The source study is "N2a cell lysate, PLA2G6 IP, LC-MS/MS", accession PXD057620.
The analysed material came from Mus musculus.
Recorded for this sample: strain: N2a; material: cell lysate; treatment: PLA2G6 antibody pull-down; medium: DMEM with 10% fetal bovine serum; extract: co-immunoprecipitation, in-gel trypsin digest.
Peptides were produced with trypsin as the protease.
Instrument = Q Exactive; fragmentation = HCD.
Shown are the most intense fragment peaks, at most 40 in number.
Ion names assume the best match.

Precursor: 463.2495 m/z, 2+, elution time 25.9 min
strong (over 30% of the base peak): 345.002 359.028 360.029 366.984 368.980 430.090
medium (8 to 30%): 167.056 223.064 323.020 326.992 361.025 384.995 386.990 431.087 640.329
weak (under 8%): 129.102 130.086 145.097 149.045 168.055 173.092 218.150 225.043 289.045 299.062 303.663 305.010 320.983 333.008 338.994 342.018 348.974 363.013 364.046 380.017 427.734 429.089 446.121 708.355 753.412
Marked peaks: 640.329 (y6+) | 753.412 (y7+) | 708.355 (b7+) | 145.097 (a2+) | 173.092 (b2+) | 129.102 (y1-H2O+) | 218.150 (y2+) | 130.086 (y1-NH3+) | 427.734 (y8++)
Match: ATISALEAK with a sodium ion in place of a proton (+21.982 Da); the site is not settled
Reliability: about even